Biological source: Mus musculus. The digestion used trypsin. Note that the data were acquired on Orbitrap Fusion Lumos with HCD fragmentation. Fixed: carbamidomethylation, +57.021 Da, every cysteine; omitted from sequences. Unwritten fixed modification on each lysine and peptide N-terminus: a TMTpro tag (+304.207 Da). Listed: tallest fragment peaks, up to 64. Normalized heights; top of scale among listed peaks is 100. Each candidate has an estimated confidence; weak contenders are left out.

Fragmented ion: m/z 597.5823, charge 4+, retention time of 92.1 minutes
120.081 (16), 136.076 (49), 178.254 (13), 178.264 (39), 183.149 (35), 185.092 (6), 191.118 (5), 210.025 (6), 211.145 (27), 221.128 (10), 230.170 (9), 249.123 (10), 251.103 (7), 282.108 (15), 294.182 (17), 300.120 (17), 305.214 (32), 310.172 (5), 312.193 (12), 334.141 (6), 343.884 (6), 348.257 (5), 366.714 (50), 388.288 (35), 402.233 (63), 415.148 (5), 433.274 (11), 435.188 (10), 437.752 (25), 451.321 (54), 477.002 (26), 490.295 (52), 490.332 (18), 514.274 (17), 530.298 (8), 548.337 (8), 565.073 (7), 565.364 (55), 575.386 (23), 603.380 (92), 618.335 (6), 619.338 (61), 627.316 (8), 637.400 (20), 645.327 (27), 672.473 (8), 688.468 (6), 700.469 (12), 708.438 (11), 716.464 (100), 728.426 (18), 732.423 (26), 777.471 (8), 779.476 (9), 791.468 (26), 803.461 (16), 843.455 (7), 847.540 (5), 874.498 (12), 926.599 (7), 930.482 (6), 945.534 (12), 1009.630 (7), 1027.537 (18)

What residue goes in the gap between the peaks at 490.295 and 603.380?
The gap equals 113.085 and corresponds to leucine or isoleucine (L/I), which has a residue mass of 113.084.

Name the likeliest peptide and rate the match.
QGLLPLTFADPSDYNK
Confidence: 0.99

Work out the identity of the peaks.
* 120.081 = immonium F
* 136.076 = immonium Y
* 183.149 = int(LP-CO)
* 185.092 = int(PS)
* 211.145 = int(LP)
* 221.128 = int(TF-CO)
* 249.123 = int(TF)
* 282.108 = int(DPS-H2O)
* 294.182 = int(PLT-H2O)
* 300.120 = int(DPS)
* 305.214 = whole tag
* 312.193 = int(PLT)
* 334.141 = int(FAD)
* 415.148 = int(DPSD)
* 433.274 = b1
* 435.188 = int(TFAD)
* 451.321 = y1
* 490.295 = b2
* 514.274 = y6^2
* 530.298 = int(PLTFA)
* 548.337 = y2-NH3
* 565.364 = y2
* 575.386 = a3
* 603.380 = b3
* 645.327 = int(PLTFAD)
* 688.468 = a4
* 716.464 = b4
* 728.426 = y3
* 843.455 = y4
* 926.599 = b6
* 930.482 = y5
* 1009.630 = b7-H2O
* 1027.537 = y6

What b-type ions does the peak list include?
b1, b2, b3, b4 and b6.

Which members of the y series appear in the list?
y1, y2, y3, y4, y5 and y6.

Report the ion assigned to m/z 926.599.
The ion b6 accounts for m/z 926.599: the first 6 residues (QGLLPL), charge 1+.